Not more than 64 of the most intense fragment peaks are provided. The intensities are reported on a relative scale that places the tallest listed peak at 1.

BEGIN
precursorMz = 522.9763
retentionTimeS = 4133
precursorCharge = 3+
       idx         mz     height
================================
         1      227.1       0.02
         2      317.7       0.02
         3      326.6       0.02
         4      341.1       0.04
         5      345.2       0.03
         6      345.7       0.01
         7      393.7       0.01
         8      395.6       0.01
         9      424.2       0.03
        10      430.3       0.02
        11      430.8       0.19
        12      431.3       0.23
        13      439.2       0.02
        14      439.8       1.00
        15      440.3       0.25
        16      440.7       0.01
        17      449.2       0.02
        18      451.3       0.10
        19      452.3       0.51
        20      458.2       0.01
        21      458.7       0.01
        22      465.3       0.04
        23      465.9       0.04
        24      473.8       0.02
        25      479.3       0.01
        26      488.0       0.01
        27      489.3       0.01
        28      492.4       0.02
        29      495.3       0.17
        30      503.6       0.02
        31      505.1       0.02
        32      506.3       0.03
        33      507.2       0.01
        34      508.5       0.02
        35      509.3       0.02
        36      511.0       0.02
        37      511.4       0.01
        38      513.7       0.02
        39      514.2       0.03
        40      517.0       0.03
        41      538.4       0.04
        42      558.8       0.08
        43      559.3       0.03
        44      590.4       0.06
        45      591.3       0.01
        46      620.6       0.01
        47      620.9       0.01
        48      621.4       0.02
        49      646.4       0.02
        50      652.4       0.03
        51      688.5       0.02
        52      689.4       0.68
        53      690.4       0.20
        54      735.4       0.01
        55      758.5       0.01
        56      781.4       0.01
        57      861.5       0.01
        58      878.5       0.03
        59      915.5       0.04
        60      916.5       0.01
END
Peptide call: (tmtpro)-WVVPENSK(tmtpro)
Estimated probability: 99%
Calculated mass: 1565.9063 Da
Error: +0.5 ppm
Intensity explained: 57%
Cleavages seen: 5 of 7
Protein: RelA/SpoT domain protein (KY5_6240, A0A291QI73)
Protein positions: 4-11
Taxon: Streptomyces formicae
Observed mass: 1565.907 Da
Order taken from the database: W1-V2, P4-E5
Peak identities: 439.8 = y(5)++; 689.4 = b(3); 690.4 = b(3) iso1; 430.8 = y(5)-H2O++; 451.3 = y(1); 558.8 = b(7)++; 590.4 = b(2); 538.4 = y(2); 915.5 = b(5); 652.4 = y(3); 878.5 = y(5); 517.0 = precursor-H2O+++; 506.3 = b(6)-H2O++; 326.6 = y(3)++; 591.3 = b(2) iso1; 916.5 = b(5) iso1

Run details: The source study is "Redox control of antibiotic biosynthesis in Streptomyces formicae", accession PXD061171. Organism: Streptomyces formicae. Sample conditions: material: whole-cell biomass; medium: SFM agar; time: 5 days growth. Proteolysis: trypsin. The spectra come from Orbitrap Eclipse, and fragmentation was by CID. Fragment masses are of low resolution, good to about 0.5 m/z.